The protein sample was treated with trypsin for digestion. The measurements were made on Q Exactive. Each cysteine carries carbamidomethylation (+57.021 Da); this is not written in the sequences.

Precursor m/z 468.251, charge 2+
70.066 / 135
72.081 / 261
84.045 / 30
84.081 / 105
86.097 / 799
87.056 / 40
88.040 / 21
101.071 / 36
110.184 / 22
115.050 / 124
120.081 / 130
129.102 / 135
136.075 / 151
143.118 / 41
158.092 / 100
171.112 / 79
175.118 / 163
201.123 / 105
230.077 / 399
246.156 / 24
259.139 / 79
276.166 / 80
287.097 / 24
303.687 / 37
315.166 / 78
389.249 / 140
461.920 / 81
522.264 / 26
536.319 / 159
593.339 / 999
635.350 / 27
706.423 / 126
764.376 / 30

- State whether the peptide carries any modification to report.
  No modification to report.

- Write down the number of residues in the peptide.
  Residue count: 9.

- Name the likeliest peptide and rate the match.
  GGDLGFITR
Match probability: 99%
Also possible: nothing close

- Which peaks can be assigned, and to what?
  Imm-L/I at 86.097, a2 at 87.056, Imm-D at 88.040, b2 at 115.050, Imm-F at 120.081, LG-CO internal at 143.118, y1-NH3 at 158.092, LG internal at 171.112, y1 at 175.118, b3 at 230.077, y2-NH3 at 259.139, y2 at 276.166, y3 at 389.249, y4 at 536.319, y5 at 593.339, y6 at 706.423

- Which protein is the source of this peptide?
  Periplasmic chaperone PpiD (JAO13_28945, A0A8I1DQJ2, Burkholderia cepacia), residues 328 to 336 (not unique: other genes encoding it, 23).

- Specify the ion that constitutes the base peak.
  The annotation at m/z 593.339 is y5, which stands for the last 5 residues (GFITR), charge 1+.

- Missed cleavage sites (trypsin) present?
  There are none.

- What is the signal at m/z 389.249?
  It is y3 at m/z 389.249: the last 3 residues (ITR), charge 1+.